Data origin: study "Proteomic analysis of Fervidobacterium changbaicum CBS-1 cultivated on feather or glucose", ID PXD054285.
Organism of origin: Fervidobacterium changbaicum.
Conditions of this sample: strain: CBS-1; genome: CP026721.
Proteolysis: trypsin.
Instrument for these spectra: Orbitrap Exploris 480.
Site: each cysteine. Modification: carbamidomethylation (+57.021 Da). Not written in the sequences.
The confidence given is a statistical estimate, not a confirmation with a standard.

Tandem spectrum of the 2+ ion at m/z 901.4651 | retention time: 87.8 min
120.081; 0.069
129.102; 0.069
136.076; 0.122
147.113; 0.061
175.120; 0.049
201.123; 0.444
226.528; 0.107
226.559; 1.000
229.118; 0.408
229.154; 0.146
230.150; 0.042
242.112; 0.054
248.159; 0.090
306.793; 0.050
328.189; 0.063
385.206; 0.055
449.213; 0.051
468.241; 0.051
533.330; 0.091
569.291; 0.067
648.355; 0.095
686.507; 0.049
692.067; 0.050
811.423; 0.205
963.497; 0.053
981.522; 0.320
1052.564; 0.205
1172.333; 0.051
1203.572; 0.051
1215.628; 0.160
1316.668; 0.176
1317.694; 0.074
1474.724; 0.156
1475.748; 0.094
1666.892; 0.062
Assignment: DIVGTTYAGIYDATLTK
Confidence: 99%
Molecular formula: C81H128N18O28
Calculated mass: 1800.9145 Da
Precursor mass error: +0.6 ppm
Intensity explained: 60%
Backbone bonds with an ion: 12 of 16
Neutral mass: 1800.916 Da
Order not fixed by the main ion series: D1-I2, G9-I10, A13-L15
Fragment assignments: 201.123 [a2]; 229.118 [b2]; 981.522 [y9]; 811.423 [y7]; 1052.564 [y10]; 1316.668 [y12]; 1215.628 [y11]; 1474.724 [y14]; 136.076 [imm. Y]; 648.355 [y6]; 533.330 [y5]; 248.159 [y2]; 129.102 [y1-H2O]; 569.291 [b6-H2O]; 328.189 [b3]; 147.113 [y1]; 385.206 [b4]; 963.497 [y9-H2O]; 468.241 [b5-H2O]; 230.150 [y2-H2O]